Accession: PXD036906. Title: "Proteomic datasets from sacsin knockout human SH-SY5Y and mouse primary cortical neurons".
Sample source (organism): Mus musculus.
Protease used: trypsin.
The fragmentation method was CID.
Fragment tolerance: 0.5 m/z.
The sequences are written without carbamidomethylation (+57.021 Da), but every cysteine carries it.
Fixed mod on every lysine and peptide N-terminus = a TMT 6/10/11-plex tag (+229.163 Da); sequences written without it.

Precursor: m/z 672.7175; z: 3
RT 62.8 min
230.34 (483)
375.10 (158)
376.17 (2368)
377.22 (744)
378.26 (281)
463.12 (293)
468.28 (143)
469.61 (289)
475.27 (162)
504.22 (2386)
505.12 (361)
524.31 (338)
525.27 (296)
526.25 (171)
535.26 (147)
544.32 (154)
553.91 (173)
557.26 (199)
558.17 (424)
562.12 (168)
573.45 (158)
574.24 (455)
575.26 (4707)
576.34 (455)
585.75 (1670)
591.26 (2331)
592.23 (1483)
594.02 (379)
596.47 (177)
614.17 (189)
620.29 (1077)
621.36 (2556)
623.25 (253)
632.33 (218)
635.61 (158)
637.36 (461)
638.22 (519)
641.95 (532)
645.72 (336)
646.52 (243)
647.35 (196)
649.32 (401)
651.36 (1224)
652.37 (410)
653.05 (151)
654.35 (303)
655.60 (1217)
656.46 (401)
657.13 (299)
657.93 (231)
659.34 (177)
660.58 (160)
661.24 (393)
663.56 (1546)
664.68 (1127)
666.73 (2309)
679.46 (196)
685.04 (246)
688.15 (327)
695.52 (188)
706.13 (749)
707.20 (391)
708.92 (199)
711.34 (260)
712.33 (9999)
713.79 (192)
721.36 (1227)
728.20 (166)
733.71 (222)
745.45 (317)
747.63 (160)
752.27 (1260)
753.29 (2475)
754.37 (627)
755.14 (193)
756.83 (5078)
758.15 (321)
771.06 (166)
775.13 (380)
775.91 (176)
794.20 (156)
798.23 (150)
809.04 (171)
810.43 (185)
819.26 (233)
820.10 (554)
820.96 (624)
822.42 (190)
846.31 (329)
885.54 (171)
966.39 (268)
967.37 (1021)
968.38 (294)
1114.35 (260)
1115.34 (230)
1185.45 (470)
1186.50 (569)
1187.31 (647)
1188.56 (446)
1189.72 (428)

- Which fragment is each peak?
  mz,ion
376.17,y1 +K
504.22,y2 +Q
575.26,y3 +A
846.31,y6 +ASI
752.27,y13++
585.75,b10++
621.36,b11++ +A
721.36,b13++ +SI
756.83,b14++ +A
820.96,b15++ +Q
712.33,b13-H2O++
666.73,precursor-H2O+++
377.22,y1 isotope
505.12,y2 isotope
576.34,y3 isotope

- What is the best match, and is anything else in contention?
  VSPEVGSADVASIAQK
Assignment confidence: 0.99
Close rivals: none found

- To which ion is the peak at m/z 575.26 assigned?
  What appears at m/z 575.26 is y3, namely the last 3 residues (AQK), charge 1+.

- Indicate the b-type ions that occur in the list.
  b10, b11, b13, b14 and b15.

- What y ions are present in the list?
  y1, y2, y3, y6 and y13.